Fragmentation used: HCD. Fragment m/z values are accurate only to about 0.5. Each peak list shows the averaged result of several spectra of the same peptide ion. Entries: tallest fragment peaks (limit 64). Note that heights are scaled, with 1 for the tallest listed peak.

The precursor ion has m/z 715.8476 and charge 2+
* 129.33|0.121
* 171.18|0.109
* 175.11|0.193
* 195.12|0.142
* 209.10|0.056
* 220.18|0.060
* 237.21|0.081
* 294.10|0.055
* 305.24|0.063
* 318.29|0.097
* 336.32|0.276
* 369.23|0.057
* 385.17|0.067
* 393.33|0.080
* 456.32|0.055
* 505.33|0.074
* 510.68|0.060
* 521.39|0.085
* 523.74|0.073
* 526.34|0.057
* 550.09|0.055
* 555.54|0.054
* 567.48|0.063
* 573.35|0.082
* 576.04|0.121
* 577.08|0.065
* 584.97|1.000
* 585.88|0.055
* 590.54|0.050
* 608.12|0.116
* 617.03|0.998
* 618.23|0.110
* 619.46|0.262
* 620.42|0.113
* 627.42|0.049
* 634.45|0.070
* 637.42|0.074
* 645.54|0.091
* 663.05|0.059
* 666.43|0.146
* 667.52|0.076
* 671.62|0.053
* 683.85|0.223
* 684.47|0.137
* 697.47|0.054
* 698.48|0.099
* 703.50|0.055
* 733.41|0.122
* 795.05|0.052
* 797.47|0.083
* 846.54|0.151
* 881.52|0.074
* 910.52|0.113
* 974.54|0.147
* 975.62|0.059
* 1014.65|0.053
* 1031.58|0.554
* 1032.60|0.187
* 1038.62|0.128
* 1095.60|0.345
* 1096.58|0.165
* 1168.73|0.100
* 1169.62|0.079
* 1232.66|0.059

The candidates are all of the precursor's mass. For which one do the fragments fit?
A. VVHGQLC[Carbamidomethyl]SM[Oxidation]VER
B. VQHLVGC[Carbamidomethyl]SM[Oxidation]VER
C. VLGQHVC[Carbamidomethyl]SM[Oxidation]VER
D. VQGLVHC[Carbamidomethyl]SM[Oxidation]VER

VVHGQLC[Carbamidomethyl]SM[Oxidation]VER, candidate A.

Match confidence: 99%
Fragment ions:
a2	171.18
y1	175.11
b3-H2O	318.29
b3	336.32
b4	393.33
b5	521.39
y10(2+)	617.03
y5-H2O	619.46
y5-H2O+i	620.42
b6	634.45
y5	637.42
y11(2+)	666.43
y6	797.47
b8	881.52
y7	910.52
y8	1038.62
y9	1095.60
y9+i	1096.58
y10	1232.66